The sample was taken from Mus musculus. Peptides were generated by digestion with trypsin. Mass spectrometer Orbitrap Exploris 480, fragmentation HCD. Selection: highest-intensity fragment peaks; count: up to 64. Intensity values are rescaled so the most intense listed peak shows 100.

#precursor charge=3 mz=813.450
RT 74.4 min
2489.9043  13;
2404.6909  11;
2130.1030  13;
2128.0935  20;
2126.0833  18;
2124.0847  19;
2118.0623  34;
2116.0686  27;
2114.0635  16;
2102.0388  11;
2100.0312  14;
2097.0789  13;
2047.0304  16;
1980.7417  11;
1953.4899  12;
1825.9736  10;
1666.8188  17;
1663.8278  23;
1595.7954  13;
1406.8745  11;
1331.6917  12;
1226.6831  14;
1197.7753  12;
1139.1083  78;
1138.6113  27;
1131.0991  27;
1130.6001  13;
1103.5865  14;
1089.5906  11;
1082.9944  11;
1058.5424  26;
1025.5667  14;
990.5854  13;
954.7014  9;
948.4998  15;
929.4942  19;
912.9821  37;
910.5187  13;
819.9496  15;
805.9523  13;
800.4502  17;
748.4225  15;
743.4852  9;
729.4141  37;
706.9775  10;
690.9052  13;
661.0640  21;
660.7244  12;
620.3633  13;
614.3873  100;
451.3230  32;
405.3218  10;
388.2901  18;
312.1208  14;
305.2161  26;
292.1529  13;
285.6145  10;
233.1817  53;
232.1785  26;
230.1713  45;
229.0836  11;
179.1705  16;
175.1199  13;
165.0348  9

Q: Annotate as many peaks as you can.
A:
y1 +K(tmtpro) 451.32
y2 +Y 614.39
y3 +D 729.41
y4 +A 800.45
y5 +E 929.49
y6 +E 1058.54
y9++ +GK(tmtpro)K(tmtpro) 990.59
b2 +(ac)-GE 229.08
b6 948.50
b7++ +K(tmtpro) 690.91
b9++ +EE 819.95
b11++ +AD 912.98
b3-H2O 312.12
whole tag 305.22

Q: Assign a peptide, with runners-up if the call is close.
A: (ac)-GETEGK(tmtpro)K(tmtpro)EEADYK(tmtpro) (prob. 99%)

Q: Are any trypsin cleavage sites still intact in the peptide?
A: The chain stayed uncut after K6 and K7, which makes 2.

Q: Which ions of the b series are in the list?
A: b2, b6, b7, b9 and b11.

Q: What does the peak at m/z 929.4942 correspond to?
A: m/z 929.4942 is y5: the last 5 residues (EADYK), charge 1+.

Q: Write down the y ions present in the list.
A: y1, y2, y3, y4, y5, y6 and y9.